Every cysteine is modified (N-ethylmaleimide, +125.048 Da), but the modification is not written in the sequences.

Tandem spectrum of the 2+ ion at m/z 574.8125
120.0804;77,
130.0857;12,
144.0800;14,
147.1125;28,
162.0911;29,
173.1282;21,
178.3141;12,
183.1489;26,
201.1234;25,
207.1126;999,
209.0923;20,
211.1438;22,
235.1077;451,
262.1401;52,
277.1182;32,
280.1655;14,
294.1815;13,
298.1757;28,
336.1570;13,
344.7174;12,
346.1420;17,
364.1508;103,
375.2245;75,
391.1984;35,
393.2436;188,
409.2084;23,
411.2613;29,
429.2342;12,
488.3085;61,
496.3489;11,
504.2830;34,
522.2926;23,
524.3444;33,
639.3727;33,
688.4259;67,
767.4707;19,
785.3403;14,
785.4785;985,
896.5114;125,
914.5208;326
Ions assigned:
147.1125	y1
262.1401	y2
375.2245	y3
488.3085	y4
688.4259	y6
344.7174	y6^2
785.4785	y7
393.2436	y7^2
914.5208	y8
235.1077	b2
364.1508	b3
130.0857	y1-17
767.4707	y7-18
896.5114	y8-18
522.2926	y9-18^2
346.1420	b3-18
207.1126	a2
336.1570	a3
173.1282	internal LS-28
183.1489	internal PL-28
201.1234	internal LS
211.1438	internal PL
277.1182	internal FE
280.1655	internal PLS-18
298.1757	internal PLS
411.2613	internal PLSL
429.2342	internal SLLD
524.3444	internal PLSLL
639.3727	internal PLSLLD
120.0804	imm F
First choice: SFEPLSLLDK
Match confidence: firm
PTMs: none
Chemical formula: C53H85N11O17
Calculated mass: 1147.6125 Da
Share of listed intensity explained: 95%
Termini: one end was not made by the enzyme

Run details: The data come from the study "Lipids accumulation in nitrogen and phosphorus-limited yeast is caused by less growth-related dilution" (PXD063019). Species in the dataset: Yarrowia lipolytica and Rhodotorula toruloides. Sample conditions: strain: IFO0880; material: cells; method: label-free data-dependent acquisition, Orbitrap Fusion Lumos. Proteolysis: trypsin. Fragmentation | HCD.